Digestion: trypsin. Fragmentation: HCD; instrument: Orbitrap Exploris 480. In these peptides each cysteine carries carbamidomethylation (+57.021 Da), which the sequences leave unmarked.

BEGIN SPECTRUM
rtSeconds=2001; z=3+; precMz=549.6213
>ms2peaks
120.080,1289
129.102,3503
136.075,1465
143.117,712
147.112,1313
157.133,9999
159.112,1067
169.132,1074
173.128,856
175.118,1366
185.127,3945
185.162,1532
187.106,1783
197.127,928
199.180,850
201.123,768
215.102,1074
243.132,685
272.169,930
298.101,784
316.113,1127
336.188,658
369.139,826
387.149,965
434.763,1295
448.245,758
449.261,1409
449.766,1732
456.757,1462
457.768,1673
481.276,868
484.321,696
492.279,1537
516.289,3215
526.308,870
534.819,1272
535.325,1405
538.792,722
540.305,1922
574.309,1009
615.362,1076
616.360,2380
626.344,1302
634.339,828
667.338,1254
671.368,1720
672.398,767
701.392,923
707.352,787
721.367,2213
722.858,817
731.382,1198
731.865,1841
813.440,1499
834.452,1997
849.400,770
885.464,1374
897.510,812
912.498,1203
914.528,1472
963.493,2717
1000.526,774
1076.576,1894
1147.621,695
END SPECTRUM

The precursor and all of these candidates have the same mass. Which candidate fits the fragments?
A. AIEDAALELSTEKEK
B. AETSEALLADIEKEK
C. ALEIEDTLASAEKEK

AIEDAALELSTEKEK (A). Per candidate, the matched b and y ions number 12 for A, 1 for B and 5 for C.

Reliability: 0.99
Assignments:
- 129.10: y1-H2O
- 147.11: y1
- 157.13: a2
- 185.13: b2
- 298.10: int. EDA-H2O
- 316.11: int. EDA
- 387.15: int. EDAA
- 538.79: y9(2+)
- 574.31: y10(2+)
- 634.34: y5
- 667.34: y12(2+)
- 721.37: y6
- 722.86: y13-H2O(2+)
- 731.87: y13(2+)
- 834.45: y7
- 963.49: y8
- 1076.58: y9
- 1147.62: y10